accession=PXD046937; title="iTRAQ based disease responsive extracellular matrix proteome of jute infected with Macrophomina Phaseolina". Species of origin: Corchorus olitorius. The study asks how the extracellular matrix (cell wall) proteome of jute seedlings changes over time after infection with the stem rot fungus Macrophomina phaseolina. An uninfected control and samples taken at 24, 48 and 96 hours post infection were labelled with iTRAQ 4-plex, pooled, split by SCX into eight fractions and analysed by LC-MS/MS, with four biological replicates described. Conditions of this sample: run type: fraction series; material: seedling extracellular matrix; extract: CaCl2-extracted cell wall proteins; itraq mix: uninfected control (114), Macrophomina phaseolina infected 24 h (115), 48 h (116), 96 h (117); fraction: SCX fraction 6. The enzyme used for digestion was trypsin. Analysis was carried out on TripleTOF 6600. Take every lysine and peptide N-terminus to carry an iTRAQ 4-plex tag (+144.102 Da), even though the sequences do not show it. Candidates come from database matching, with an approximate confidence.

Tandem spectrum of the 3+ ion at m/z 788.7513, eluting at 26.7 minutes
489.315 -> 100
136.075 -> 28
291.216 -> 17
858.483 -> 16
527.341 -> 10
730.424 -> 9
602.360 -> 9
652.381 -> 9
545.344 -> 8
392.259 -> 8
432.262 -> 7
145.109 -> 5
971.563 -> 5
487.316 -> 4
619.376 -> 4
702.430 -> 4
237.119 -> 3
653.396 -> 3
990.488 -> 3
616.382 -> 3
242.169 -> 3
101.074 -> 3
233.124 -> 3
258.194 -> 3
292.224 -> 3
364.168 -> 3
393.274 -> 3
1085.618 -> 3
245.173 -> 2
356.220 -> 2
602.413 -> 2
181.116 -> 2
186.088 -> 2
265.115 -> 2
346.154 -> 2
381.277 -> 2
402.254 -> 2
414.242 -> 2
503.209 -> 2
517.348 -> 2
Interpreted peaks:
291.216  y1 +K
392.259  y2 +T
489.315  y3 +P
652.381  y4 +Y
258.194  b1 +L
432.262  b3 +SS
545.344  b4 +L
602.360  b5 +G
730.424  b6 +Q
858.483  b7 +Q
971.563  b8 +I
1085.618  b9 +N
414.242  b3-H2O
517.348  a4
702.430  a6
186.088  int(GQ)
237.119  int(YT-CO)
265.115  int(YT)
101.074  immonium Q
136.075  immonium Y
145.109  intact tag
292.224  y1 isotope
Best candidate: LSSLGQQINYEAYTYPTK
Chance of being right: 99%
Calculated monoisotopic mass: 2363.2253 Da; Intensity explained: 83%; Bond coverage: 12 of 17; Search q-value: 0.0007; Protein match: Heme peroxidase, plant/fungal/bacterial (COLO4_12014, A0A1R3K2Q7); Location: 325-342; Residues the ladder does not order: Y10-T14